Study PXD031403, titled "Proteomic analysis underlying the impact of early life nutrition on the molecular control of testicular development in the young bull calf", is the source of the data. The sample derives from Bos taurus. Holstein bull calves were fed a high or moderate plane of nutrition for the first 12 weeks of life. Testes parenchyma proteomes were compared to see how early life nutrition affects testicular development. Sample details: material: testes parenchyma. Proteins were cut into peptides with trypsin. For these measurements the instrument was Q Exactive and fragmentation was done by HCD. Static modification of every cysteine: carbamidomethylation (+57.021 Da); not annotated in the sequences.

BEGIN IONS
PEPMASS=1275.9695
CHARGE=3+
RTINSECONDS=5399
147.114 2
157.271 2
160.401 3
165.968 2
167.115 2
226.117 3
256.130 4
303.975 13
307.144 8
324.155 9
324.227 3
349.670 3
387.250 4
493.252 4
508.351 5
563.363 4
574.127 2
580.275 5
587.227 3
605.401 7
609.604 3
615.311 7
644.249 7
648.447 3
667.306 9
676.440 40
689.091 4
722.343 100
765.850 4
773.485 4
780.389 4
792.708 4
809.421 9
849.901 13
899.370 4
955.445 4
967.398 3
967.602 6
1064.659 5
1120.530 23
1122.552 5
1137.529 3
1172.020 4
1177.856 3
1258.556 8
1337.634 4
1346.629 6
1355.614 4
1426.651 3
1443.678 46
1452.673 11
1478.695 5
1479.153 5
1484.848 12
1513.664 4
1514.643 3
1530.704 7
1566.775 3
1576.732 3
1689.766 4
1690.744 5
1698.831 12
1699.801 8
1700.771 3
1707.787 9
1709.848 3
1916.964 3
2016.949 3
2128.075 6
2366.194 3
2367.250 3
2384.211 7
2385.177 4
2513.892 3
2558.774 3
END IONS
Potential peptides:
  APAPLLLPPPPPPPEPQSSEDPASPPEPQDLSSSVCK [high, 99%]
Mods: only the fixed ones | Explained intensity: 67% | Observed mass: 3824.887 Da
Assigned peaks: y1 (147.114), internal PQ (226.117), internal PAS (256.130), y2 (307.144), internal PPE (324.155), internal PLL (324.227), y4 (493.252), b6 (563.363), y5 (580.275), internal PAPLLL (605.401), internal PPPPPE (615.311), internal PQSSED (644.249), a7 (648.447), y6 (667.306), b7 (676.440), y13^2+ (722.343), y14^2+ (765.850), b8 (773.485), y7 (780.389), y16^2+ (849.901), b10 (967.602), b11 (1064.659), y10 (1120.530), y12 (1346.629), y13-NH3 (1426.651), y13 (1443.678), y28^2+ (1478.695), b15 (1484.848), y14-NH3 (1513.664), y14 (1530.704), y16 (1698.831), b21 (2128.075), b24-NH3 (2366.194)